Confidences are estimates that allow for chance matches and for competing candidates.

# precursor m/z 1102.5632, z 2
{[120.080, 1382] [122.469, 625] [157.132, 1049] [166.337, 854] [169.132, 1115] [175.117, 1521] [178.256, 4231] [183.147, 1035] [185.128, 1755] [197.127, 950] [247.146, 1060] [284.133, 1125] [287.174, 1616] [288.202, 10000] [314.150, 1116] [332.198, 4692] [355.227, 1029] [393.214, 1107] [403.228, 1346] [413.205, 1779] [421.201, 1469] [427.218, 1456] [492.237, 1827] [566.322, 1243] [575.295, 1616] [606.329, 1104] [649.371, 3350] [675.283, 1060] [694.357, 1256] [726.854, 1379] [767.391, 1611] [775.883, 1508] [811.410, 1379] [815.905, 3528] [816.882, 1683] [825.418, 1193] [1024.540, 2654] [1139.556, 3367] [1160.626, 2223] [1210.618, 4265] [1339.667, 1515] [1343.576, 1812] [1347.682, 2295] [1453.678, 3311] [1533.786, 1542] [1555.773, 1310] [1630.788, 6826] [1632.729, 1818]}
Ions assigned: 288.202 -> y2 | 1630.788 -> y13 | 332.198 -> b3 | 1210.618 -> y10 | 815.905 -> y13++ | 1139.556 -> y9 | 649.371 -> y5 | 1024.540 -> y8 | 1347.682 -> y11 | 492.237 -> int. PWHA | 185.128 -> b2 | 767.391 -> y12++ | 175.117 -> y1 | 421.201 -> int. PWH | 120.080 -> immonium F | 403.228 -> y3 | 1555.773 -> b13 | 157.132 -> a2
Candidate peptides:
* ALFLEPWHADIFDFVDIR - 99%
PTMs: none; Calculated mass: 2203.1102 Da; Error: +0.7 ppm; Explained intensity: 55%; Observed mass: 2203.112 Da; Termini: one end was not made by the enzyme; Residues whose order the peaks leave open: A1-L2, L4-E5, I11-D13, F14-V15

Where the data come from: Digested with trypsin. The fragments were produced by HCD.